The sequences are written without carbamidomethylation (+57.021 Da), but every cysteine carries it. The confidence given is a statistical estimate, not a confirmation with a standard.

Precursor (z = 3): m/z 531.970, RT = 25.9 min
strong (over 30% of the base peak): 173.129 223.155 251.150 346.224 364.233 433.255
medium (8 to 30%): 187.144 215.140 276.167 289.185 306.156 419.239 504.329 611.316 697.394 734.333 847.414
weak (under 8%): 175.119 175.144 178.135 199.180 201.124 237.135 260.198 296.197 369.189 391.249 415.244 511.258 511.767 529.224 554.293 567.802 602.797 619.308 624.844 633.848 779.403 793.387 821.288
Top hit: SIKELGDHVQNLIK 90%
Monoisotopic mass: 1592.8886 Da | Share of listed intensity explained: 16% | Bond coverage: 4 of 13 | Source protein: Ferritin (FTMT, A0A8U0V3F9) | Residues: 204-217 | Measured neutral mass: 1592.888 Da
Assigned peaks: a2 at 173.129 | y3²⁺ at 187.144 | b2 at 201.124 | y2 at 260.198 | b10²⁺ at 554.293 | b11-NH3²⁺ at 602.797 | b11²⁺ at 611.316 | y12²⁺ at 697.394

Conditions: Species of origin: Mustela nigripes. Recorded for this sample: material: semen (pooled by diet group); method: C18 nanoLC 60 min, Orbitrap Exploris 480, data-dependent acquisition. For digestion, trypsin was used.